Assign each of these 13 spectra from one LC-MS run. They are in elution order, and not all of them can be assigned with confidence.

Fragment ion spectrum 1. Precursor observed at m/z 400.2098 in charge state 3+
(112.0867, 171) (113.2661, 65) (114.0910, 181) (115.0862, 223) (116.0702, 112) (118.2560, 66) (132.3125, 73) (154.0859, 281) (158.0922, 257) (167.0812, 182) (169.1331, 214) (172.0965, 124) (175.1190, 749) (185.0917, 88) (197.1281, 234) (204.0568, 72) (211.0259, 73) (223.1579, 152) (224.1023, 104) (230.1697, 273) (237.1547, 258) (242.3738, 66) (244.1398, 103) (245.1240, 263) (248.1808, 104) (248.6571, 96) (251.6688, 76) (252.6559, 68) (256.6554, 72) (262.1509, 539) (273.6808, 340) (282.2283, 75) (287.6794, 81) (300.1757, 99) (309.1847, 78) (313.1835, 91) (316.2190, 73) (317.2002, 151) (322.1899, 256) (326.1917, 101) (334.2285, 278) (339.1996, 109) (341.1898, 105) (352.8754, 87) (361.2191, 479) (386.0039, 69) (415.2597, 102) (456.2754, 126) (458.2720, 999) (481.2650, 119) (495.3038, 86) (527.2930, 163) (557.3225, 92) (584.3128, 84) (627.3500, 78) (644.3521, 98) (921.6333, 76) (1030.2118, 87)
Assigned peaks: 175.12 y1 +R; 262.15 y2 +S; 361.22 y3 +V; 458.27 y4 +P; 317.20 b1 +(+229.16)-S; 237.15 b2++ +R; 287.68 b3++ +T; 158.09 y1-NH3; 244.14 y2-H2O; 245.12 y2-NH3; 527.29 y5-H3PO4; 456.28 b2-NH3; 557.32 b3-NH3; 322.19 b4-H3PO4++; 169.13 int. PV-CO; 197.13 int. PV; 112.09 Imm-R-NH3; 230.17 whole tag
Putative peptide: (+229.16)-SRTS(+79.97)PVSR - 0.99
Mods: a TMT 6/10/11-plex tag on the N-terminus and phosphorylation on S4 | Molecular formula: C43[13C]4H85N15[15N]O18P | Precursor mass error: +0.5 ppm | Matched intensity: 55% | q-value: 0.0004

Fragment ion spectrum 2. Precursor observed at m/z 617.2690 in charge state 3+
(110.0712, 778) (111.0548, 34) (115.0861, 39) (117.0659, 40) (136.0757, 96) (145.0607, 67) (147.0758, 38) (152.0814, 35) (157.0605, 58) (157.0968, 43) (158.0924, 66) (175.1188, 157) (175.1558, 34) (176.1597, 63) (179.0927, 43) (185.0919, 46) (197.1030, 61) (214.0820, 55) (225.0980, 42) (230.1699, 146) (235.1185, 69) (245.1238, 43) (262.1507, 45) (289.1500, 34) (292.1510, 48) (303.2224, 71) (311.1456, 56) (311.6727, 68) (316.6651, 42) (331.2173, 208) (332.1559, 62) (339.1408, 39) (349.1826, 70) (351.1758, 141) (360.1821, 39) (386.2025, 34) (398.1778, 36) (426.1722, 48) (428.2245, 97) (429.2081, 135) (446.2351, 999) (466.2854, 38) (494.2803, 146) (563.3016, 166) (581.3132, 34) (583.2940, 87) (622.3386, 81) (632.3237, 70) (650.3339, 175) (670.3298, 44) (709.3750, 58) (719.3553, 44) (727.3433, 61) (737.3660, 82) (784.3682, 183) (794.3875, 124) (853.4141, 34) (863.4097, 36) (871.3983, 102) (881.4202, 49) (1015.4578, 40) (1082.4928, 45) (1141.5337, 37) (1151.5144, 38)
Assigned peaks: 175.12 y1 +R; 262.15 y2 +S; 349.18 y3 +S; 446.24 y4 +P; 583.29 y5 +H; 292.15 y5++; 670.33 y6 +S; 727.34 y7 +G; 784.37 y8 +G; 871.40 y9 +S; 1015.46 y11 +GS; 331.22 b1 +(+229.16)-T; 494.28 b2 +Y; 581.31 b3 +S; 158.09 y1-NH3; 245.12 y2-NH3; 332.16 y3-NH3; 428.22 y4-H2O; 429.21 y4-NH3; 563.30 b3-H2O; 650.33 b4-H3PO4; 737.37 b5-H3PO4; 794.39 b6-H3PO4; 881.42 b7-H3PO4; 1082.49 b10-H3PO4; 303.22 a1; 466.29 a2; 117.07 int. SG-CO; 145.06 int. SG; 157.10 int. PS-CO; 185.09 int. PS; 197.10 int. SH-CO; 225.10 int. SH; 235.12 int. HP; 339.14 int. GGSH; 110.07 Imm-H; 136.08 Imm-Y; 230.17 whole tag
Putative peptide: (+229.16)-TYSS(+79.97)SGSSGGSHPSSR - 0.45; (+229.16)-TYSSS(+79.97)GSSGGSHPSSR - 0.40; (+229.16)-TYS(+79.97)SSGSSGGSHPSSR - 0.10

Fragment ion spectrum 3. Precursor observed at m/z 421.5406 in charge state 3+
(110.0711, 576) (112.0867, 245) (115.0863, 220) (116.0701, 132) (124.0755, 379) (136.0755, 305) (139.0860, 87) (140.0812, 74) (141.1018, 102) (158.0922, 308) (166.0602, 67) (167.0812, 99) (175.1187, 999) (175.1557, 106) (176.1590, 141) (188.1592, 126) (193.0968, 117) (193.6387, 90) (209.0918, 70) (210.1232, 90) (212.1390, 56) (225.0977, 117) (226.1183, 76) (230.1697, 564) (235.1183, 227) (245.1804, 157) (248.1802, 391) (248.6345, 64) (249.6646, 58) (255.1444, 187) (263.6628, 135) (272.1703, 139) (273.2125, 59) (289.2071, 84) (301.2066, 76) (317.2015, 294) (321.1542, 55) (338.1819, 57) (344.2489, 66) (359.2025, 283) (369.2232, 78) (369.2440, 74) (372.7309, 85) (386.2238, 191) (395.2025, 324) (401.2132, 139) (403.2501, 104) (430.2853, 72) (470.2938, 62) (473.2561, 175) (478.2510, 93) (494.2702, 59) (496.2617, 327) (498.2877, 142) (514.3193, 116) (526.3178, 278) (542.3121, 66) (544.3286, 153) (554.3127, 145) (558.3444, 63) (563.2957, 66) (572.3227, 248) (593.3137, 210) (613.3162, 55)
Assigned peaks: 175.12 y1 +R; 272.17 y2 +P; 359.20 y3 +S; 496.26 y4 +H; 248.63 y4++; 593.31 y5 +P; 317.20 b1 +(+229.16)-S; 158.09 y1-NH3; 255.14 y2-NH3; 478.25 y4-H2O; 338.18 y6-NH3++; 386.22 b2-H3PO4; 473.26 b3-H3PO4; 572.32 b4-H3PO4; 289.21 a1; 110.07 Imm-H; 112.09 Imm-R-NH3; 230.17 whole tag
Putative peptide: (+229.16)-SS(+79.97)SVPHSPR - 0.60; (+229.16)-SSS(+79.97)VPHSPR - 0.40

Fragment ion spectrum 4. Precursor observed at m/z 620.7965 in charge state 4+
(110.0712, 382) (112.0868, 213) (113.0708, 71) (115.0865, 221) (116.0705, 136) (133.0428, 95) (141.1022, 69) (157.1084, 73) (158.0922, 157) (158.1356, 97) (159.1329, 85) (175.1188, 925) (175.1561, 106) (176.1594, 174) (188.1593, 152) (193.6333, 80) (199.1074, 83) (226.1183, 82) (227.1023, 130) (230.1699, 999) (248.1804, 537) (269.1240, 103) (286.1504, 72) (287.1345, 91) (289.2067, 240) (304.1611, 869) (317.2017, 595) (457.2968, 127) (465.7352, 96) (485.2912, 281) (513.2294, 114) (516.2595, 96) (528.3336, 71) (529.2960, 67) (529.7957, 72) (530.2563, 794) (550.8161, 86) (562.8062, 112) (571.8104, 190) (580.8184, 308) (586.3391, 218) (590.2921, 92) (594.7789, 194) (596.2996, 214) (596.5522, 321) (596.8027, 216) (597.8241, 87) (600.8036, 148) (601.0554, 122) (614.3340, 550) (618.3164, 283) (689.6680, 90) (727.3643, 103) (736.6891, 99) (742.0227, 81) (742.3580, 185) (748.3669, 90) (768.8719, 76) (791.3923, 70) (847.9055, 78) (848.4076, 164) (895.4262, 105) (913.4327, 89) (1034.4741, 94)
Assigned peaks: 175.12 y1 +R; 304.16 y2 +E; 530.26 y4 +PE; 317.20 b1 +(+229.16)-S; 485.29 b3 +PA; 614.33 b4 +E; 465.74 b6++ +C(+57.02)R; 594.78 b8++ +EE; 157.11 y1-H2O; 158.09 y1-NH3; 286.15 y2-H2O; 287.13 y2-NH3; 513.23 y4-NH3; 529.30 y7-H3PO4++; 597.82 y8-H3PO4++; 913.43 b6-NH3; 289.21 a1; 457.30 a3; 586.34 a4; 596.30 precursor-H3PO4++++; 199.11 int. PE-CO; 227.10 int. PE; 110.07 Imm-H; 112.09 Imm-R-NH3; 133.04 Imm-C(cam); 230.17 whole tag; 529.80 y7-H3PO4++ M+1; 596.55 precursor-H3PO4++++ M+1; 596.80 precursor-H3PO4++++ M+2
Putative peptide: (+229.16)-SPAEC(+57.02)REEHSK(+229.16)T(+79.97)PEER - 0.80; (+229.16)-SPAEC(+57.02)REEHS(+79.97)K(+229.16)TPEER - 0.20

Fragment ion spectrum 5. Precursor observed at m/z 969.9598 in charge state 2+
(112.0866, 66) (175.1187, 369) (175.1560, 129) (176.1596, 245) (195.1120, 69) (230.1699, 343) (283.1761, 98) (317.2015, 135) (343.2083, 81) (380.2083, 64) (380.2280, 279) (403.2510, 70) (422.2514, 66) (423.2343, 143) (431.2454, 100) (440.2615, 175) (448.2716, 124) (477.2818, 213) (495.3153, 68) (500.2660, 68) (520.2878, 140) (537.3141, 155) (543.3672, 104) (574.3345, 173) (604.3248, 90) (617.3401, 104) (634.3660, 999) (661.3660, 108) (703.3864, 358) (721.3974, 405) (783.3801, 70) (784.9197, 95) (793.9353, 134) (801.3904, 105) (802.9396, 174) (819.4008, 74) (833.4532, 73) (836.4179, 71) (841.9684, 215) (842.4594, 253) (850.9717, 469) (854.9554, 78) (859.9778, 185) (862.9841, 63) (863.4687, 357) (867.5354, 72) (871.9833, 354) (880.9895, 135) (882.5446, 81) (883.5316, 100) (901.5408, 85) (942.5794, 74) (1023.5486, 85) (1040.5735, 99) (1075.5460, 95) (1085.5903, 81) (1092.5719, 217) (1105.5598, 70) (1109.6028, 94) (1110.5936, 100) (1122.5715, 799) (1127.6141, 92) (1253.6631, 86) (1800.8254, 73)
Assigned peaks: 175.12 y1 +R; 343.21 y3 +PA; 440.26 y4 +P; 537.31 y5 +P; 634.37 y6 +P; 317.20 b1 +(+229.16)-S; 431.25 b2 +N; 422.25 y4-H2O; 423.23 y4-NH3; 520.29 y5-NH3; 617.34 y6-NH3; 703.39 y7-H3PO4; 500.27 b3-H3PO4; 1040.57 b7-H3PO4; 403.25 a2; 112.09 Imm-R-NH3; 230.17 whole tag
Putative peptide: (+229.16)-SNS(+79.97)LRRDS(+79.97)PPPPAR - 0.98
Mods: a TMT 6/10/11-plex tag on the N-terminus, phosphorylation on S3 and phosphorylation on S8 | Molecular formula: C72[13C]4H130N25[15N]O29P2 | Precursor mass error: -1.4 ppm | Matched intensity: 32% | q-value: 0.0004

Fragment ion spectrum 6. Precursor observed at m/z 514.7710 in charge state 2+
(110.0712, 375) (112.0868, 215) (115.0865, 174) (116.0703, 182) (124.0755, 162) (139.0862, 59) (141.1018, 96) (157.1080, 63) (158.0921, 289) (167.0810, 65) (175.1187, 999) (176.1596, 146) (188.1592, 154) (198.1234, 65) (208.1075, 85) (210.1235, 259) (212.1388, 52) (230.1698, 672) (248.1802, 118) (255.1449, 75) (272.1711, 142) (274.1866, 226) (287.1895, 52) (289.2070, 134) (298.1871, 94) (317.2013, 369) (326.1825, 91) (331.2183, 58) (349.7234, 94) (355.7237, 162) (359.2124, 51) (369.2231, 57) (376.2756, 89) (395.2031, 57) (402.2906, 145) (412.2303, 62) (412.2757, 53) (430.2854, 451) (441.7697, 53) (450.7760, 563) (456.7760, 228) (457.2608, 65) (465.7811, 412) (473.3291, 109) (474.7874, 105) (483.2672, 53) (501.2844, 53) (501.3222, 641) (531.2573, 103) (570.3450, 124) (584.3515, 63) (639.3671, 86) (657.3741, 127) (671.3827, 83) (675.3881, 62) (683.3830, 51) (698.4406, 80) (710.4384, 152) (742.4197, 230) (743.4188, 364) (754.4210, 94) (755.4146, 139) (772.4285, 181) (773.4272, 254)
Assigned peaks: 175.12 y1 +R; 274.19 y2 +V; 317.20 b1 +(+229.16)-S; 430.29 b2 +I; 501.32 b3 +A; 157.11 y1-H2O; 158.09 y1-NH3; 412.28 b2-H2O; 570.35 b4-H2O; 657.37 b5-H3PO4; 289.21 a1; 402.29 a2; 473.33 a3; 465.78 precursor-H3PO4++; 112.09 Imm-R-NH3; 230.17 whole tag
Putative peptide: (+229.16)-SIASS(+79.97)VR - 0.70; (+229.16)-SIAS(+79.97)SVR - 0.30

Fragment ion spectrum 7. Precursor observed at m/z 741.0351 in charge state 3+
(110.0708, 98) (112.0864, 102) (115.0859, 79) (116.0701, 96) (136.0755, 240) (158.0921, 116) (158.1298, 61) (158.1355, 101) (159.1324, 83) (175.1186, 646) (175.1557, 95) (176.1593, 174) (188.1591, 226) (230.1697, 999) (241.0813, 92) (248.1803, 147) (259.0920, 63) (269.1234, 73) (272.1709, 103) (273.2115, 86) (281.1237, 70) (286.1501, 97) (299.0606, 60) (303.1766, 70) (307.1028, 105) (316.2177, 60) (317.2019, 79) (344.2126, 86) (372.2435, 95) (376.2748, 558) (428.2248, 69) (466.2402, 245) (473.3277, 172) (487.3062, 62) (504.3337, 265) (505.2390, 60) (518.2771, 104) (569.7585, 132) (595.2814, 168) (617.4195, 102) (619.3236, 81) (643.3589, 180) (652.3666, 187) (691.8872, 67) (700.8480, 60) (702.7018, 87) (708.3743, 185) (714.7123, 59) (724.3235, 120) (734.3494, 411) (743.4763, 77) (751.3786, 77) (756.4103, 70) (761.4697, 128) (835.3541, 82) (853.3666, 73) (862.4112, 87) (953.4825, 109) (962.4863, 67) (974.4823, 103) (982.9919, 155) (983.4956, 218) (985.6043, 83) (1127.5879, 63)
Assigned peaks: 175.12 y1 +R; 303.18 y2 +Q; 466.24 y3 +Y; 595.28 y4 +E; 724.32 y5 +E; 853.37 y6 +E; 505.24 y7++ +R; 569.76 y8++ +E; 317.20 b1 +(+229.16)-S; 158.09 y1-NH3; 286.15 y2-NH3; 835.35 y6-H2O; 743.48 b3-H3PO4; 372.24 b3-H3PO4++; 985.60 b5-H3PO4; 708.37 precursor-H3PO4+++; 112.09 Imm-R-NH3; 136.08 Imm-Y; 230.17 whole tag
Putative peptide: (+229.16)-SK(+229.16)S(+79.97)IEEREEEYQR - 0.90; (+229.16)-S(+79.97)K(+229.16)SIEEREEEYQR - 0.05
Mods: a TMT 6/10/11-plex tag on the N-terminus, a TMT 6/10/11-plex tag on K2 and phosphorylation on S3 | Molecular formula: C85[13C]8H152N23[15N]2O35P | Precursor mass error: +0.2 ppm | Matched intensity: 40% | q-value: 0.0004

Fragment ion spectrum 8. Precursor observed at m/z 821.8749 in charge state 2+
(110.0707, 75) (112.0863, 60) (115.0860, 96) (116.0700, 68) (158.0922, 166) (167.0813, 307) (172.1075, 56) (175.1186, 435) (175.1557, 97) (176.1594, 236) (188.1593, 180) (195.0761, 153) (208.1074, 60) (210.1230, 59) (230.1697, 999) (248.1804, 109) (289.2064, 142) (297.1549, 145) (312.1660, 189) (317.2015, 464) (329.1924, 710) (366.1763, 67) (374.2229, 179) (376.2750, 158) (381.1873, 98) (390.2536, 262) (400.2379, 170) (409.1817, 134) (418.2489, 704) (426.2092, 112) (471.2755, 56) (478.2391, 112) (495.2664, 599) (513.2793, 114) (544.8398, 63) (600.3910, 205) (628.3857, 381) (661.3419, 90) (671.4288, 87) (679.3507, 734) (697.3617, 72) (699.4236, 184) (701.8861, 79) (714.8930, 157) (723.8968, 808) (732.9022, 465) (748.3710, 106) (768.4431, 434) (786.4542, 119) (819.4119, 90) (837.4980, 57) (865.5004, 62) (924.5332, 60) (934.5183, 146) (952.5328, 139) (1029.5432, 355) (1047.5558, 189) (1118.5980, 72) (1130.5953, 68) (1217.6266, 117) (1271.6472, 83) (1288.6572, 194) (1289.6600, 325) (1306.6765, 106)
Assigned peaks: 175.12 y1 +R; 329.19 y3 +PG; 317.20 b1 +(+229.16)-S; 418.25 b2 +T; 628.39 b4 +PL; 699.42 b5 +A; 158.09 y1-NH3; 312.17 y3-NH3; 495.27 y5-H3PO4; 679.35 y7-H3PO4; 400.24 b2-H2O; 768.44 b6-H3PO4; 865.50 b7-H3PO4; 952.53 b8-H3PO4; 289.21 a1; 390.25 a2; 600.39 a4; 671.43 a5; 112.09 Imm-R-NH3; 230.17 whole tag
Putative peptide: (+229.16)-STPLAS(+79.97)PSPS(+79.97)PGR - 0.75; (+229.16)-STPLASPS(+79.97)PS(+79.97)PGR - 0.10; (+229.16)-STPLAS(+79.97)PS(+79.97)PSPGR - 0.10

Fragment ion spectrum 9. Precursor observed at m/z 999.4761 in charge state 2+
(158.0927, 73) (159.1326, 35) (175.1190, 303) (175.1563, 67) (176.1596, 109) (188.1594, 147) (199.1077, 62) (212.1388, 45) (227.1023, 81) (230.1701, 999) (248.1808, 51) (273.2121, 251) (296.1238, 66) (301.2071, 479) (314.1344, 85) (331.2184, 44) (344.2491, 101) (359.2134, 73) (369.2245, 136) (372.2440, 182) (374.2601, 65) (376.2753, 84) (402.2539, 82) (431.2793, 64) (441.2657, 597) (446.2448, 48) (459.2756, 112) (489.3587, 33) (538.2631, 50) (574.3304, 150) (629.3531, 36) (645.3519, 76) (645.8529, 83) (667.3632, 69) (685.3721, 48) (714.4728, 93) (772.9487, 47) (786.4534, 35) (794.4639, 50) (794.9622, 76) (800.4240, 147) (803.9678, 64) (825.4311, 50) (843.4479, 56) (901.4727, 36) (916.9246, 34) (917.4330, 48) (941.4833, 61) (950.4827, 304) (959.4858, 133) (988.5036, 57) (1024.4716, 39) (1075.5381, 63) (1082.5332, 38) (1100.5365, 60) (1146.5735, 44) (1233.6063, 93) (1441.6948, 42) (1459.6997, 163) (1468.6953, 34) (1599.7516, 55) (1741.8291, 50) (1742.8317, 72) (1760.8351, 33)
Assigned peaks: 175.12 y1 +R; 574.33 y5; 800.42 y7 +PE; 901.47 y8 +T; 988.50 y9 +S; 1075.54 y10 +S; 1146.57 y11 +A; 1233.61 y12 +S; 1459.70 y14 +PE; 301.21 b1 +(+229.16)-A; 372.24 b2 +A; 158.09 y1-NH3; 1441.69 y14-H2O; 1599.75 y16-H3PO4; 441.27 b3-H3PO4; 667.36 b5-H3PO4; 825.43 b7-H3PO4; 1100.54 b10-H3PO4; 273.21 a1; 344.25 a2; 950.48 precursor-H3PO4++; 199.11 int. TP; 227.10 int. PE; 296.12 int. PES-H2O; 314.13 int. PES; 230.17 whole tag
Putative peptide: (+229.16)-AAS(+79.97)PESASSTPESLQAR - 0.98
Mods: a TMT 6/10/11-plex tag on the N-terminus and phosphorylation on S3 | Molecular formula: C76[13C]4H134N22[15N]O34P | Precursor mass error: +3.5 ppm | Matched intensity: 65% | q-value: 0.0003

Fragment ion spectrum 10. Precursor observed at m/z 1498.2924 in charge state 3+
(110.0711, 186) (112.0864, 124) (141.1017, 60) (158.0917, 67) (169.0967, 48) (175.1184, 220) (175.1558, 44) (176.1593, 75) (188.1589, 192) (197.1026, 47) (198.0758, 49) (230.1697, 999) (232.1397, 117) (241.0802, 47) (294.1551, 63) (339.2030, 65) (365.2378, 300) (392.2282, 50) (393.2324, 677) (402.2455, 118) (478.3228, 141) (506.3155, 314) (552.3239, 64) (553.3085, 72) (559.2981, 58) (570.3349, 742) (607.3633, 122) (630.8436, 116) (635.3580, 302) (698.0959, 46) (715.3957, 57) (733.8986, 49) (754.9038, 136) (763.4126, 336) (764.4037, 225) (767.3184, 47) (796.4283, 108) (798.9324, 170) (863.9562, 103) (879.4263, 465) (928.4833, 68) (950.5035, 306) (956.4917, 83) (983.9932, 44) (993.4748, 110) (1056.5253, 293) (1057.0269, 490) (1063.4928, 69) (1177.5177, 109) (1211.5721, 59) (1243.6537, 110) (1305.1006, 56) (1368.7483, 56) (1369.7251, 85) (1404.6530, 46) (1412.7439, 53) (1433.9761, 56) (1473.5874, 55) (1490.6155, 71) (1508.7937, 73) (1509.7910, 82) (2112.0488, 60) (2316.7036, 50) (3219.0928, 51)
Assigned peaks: 175.12 y1 +R; 232.14 y2 +G; 402.25 y4 +GL; 570.33 y6 +PA; 796.43 y8 +PE; 950.50 y10 +PG; 630.84 y13++ +GPR; 763.41 y16++ +PPA; 798.93 y17++ +A; 2112.05 y22; 1056.53 y22++; 393.23 b1 +(+229.16)-Y; 506.32 b2 +L; 635.36 b3 +E; 764.40 b4 +E; 879.43 b5 +D; 993.47 b6 +N; 158.09 y1-NH3; 553.31 y6-NH3; 1243.65 y13-NH3; 1508.79 y16-NH3; 754.90 y16-NH3++; 1177.52 b8-H3PO4; 365.24 a1; 478.32 a2; 607.36 a3; 141.10 int. AP-CO; 169.10 int. AP; 339.20 int. PAGL; 110.07 Imm-H; 112.09 Imm-R-NH3; 230.17 whole tag; 1057.03 y22++ M+1; 1509.79 y16-NH3 M+1
Putative peptide: (+229.16)-YLEEDNS(+79.97)DES(+79.97)DAEGEHGDGAEEEAPPAGPRPGPEPAGLGR - 0.90
Mods: a TMT 6/10/11-plex tag on the N-terminus, phosphorylation on S7 and phosphorylation on S10 | Molecular formula: C177[13C]4H273N50[15N]O79P2 | Precursor mass error: +1.4 ppm | Matched intensity: 81% | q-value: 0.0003

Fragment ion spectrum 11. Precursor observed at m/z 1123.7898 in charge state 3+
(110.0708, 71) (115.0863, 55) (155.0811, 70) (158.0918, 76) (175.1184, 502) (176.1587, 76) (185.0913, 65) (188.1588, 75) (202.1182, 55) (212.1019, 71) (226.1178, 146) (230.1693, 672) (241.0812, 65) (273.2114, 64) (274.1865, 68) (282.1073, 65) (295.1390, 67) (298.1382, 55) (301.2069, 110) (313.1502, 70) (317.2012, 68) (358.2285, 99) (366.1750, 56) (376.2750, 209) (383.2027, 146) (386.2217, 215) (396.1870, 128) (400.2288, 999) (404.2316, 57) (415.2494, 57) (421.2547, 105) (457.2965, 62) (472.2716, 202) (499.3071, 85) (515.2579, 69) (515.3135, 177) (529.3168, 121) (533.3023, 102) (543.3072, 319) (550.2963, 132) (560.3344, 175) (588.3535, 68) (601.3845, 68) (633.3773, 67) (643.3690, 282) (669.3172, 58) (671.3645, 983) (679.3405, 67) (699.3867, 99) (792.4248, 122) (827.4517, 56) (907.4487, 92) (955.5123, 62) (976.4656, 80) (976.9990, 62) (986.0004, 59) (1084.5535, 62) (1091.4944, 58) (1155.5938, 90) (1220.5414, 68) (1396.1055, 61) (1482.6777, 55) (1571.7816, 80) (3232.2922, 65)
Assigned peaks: 175.12 y1 +R; 274.19 y2 +V; 421.25 y3 +F; 550.30 y4 +E; 679.34 y5 +E; 792.42 y6 +L; 907.45 y7 +D; 301.21 b1 +(+229.16)-A; 358.23 b2 +G; 415.25 b3 +G; 472.27 b4 +G; 543.31 b5 +A; 671.36 b6 +Q; 1084.55 b10; 1155.59 b11 +A; 158.09 y1-NH3; 404.23 y3-NH3; 976.47 y8-H3PO4; 1091.49 y9-H3PO4; 1220.54 y10-H3PO4; 273.21 a1; 515.31 a5; 643.37 a6; 295.14 int. QPS-H2O; 313.15 int. QPS; 230.17 whole tag
Putative peptide: (+229.16)-AGGGAQPSQTATGDPS(+79.97)DEDEDS(+79.97)DLEEFVR - 0.60; (+229.16)-AGGGAQPSQTAT(+79.97)GDPSDEDEDS(+79.97)DLEEFVR - 0.35

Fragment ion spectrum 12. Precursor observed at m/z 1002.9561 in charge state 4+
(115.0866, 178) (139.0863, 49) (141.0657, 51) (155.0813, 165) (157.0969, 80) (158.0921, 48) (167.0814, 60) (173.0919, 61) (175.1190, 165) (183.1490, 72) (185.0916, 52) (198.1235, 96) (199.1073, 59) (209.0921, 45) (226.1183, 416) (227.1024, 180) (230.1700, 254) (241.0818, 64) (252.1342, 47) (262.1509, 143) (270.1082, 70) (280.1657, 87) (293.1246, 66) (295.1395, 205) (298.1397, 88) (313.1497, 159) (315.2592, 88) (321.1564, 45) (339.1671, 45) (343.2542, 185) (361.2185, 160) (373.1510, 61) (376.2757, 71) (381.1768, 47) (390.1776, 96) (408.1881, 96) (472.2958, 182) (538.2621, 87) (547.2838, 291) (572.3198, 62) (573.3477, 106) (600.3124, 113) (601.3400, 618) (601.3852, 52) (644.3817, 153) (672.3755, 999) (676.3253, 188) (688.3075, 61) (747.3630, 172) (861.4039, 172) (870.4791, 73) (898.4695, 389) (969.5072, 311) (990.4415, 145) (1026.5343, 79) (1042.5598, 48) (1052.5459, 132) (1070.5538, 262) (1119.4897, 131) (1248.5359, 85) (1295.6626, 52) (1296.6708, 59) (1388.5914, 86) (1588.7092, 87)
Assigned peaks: 175.12 y1 +R; 262.15 y2 +S; 361.22 y3 +V; 547.28 y5 +GE; 676.33 y6 +E; 747.36 y7 +A; 861.40 y8 +N; 990.44 y9 +E; 1119.49 y10 +E; 1248.54 y11 +E; 343.25 b1 +(+229.16)-I; 472.30 b2 +E; 601.34 b3 +E; 672.38 b4 +A; 898.47 b6 +PE; 969.51 b7 +A; 1070.55 b8 +T; 1295.66 b10 +PQ; 158.09 y1-NH3; 1388.59 y13-H3PO4; 1588.71 y15-H3PO4; 1052.55 b8-H2O; 315.26 a1; 573.35 a3; 644.38 a4; 870.48 a6; 1042.56 a8; 155.08 int. PG; 157.10 int. PS-CO; 167.08 int. PS-H2O; 173.09 int. AT; 185.09 int. PS; 198.12 int. PQ-CO; 199.11 int. TP; 209.09 int. PE-H2O; 226.12 int. PQ; 227.10 int. PE; 252.13 int. PGP; 295.14 int. QPS-H2O; 298.14 int. EAP; 313.15 int. QPS; 339.17 int. PGPS; 538.26 int. PQPSQ; 230.17 whole tag; 1296.67 b10 M+1
Putative peptide: (+229.16)-IEEAPEATPQPSQPGPSS(+79.97)PISLS(+79.97)AEEENAEGEVSR - 0.50; (+229.16)-IEEAPEATPQPS(+79.97)QPGPSSPISLS(+79.97)AEEENAEGEVSR - 0.15; (+229.16)-IEEAPEATPQPSQPGPS(+79.97)SPISLS(+79.97)AEEENAEGEVSR - 0.10; (+229.16)-IEEAPEATPQPSQPGPSS(+79.97)PIS(+79.97)LSAEEENAEGEVSR - 0.10

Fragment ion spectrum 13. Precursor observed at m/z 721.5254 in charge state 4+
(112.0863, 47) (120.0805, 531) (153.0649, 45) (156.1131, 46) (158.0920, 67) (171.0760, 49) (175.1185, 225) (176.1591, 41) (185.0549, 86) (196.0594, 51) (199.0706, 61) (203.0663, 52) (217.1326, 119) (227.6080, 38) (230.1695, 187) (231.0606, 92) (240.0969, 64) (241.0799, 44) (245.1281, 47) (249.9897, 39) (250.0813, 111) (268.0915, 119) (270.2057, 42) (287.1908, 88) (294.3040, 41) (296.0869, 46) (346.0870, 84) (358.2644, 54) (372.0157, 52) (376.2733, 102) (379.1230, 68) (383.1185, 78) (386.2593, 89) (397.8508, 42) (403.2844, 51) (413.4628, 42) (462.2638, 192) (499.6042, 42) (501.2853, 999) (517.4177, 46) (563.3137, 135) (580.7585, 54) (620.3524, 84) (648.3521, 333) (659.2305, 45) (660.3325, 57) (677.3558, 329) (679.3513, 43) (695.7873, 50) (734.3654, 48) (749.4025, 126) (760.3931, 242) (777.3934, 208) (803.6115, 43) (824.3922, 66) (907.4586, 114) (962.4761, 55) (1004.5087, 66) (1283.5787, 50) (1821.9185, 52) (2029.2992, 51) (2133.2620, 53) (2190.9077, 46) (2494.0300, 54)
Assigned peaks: 175.12 y1 +R; 462.26 y4 +SSL; 563.31 y5 +T; 677.36 y6 +N; 824.39 y7 +M(+15.99); 287.19 b1 +(+229.16)-G; 386.26 b2 +V; 501.29 b3 +D; 648.35 b4 +F; 777.39 b5 +E; 158.09 y1-NH3; 660.33 y6-NH3; 760.39 y7-CH4SO; 907.46 y8-CH4SO; 1004.51 y9-CH4SO; 358.26 a2; 749.40 a5; 203.07 int. DD-CO; 217.13 int. PF-CO; 231.06 int. DD; 245.13 int. PF; 346.09 int. DDD; 112.09 Imm-R-NH3; 120.08 Imm-F; 230.17 whole tag
Putative peptide: (+229.16)-GVDFES(+79.97)S(+79.97)EDDDDDPFM(+15.99)NTSSLR - 0.90
Mods: a TMT 6/10/11-plex tag on the N-terminus, phosphorylation on S6, phosphorylation on S7 and oxidation on M16 | Molecular formula: C109[13C]4H170N27[15N]O54P2S | Precursor mass error: +0.3 ppm | Matched intensity: 68% | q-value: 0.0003

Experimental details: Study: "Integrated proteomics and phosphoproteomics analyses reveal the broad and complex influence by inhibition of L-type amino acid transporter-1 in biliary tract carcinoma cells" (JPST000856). The sample comes from Homo sapiens. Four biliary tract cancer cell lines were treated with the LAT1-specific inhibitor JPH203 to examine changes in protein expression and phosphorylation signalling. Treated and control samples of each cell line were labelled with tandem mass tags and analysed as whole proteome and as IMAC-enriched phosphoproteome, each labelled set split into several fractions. Sample conditions: strain: KKU-100; material: biliary tract cancer cells; extract: IMAC phosphopeptide enrichment. Digestion enzyme: trypsin. Instrument = Q Exactive.